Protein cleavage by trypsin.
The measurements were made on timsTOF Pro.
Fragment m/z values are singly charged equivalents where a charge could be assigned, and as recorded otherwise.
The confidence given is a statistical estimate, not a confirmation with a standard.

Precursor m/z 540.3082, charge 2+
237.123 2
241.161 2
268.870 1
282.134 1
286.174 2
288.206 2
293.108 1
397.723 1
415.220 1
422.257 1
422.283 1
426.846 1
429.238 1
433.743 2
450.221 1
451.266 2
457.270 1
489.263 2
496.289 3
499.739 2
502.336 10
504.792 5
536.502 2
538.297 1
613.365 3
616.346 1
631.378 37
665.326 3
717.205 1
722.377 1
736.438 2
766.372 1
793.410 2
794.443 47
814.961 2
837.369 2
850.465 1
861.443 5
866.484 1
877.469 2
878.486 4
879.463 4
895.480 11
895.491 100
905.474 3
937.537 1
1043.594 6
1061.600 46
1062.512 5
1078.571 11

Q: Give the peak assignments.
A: 288.206 [y_2 +LR]; 502.336 [y_3 +K(hib)]; 631.378 [y_4 +E]; 794.443 [y_5 +Y]; 397.723 [y_5²⁺]; 895.491 [y_6 +T]; 504.792 [y_7²⁺ +L]; 286.174 [b_3 +ALT]; 613.365 [y_4-H2O]; 457.270 [internal EK(hib)L]

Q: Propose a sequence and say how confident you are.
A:
1. ALTYEK(hib)LR (confidence 90%)

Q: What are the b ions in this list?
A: b3.

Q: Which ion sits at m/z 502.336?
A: m/z 502.336: y_3, the last 3 residues (KLR), charge 1+.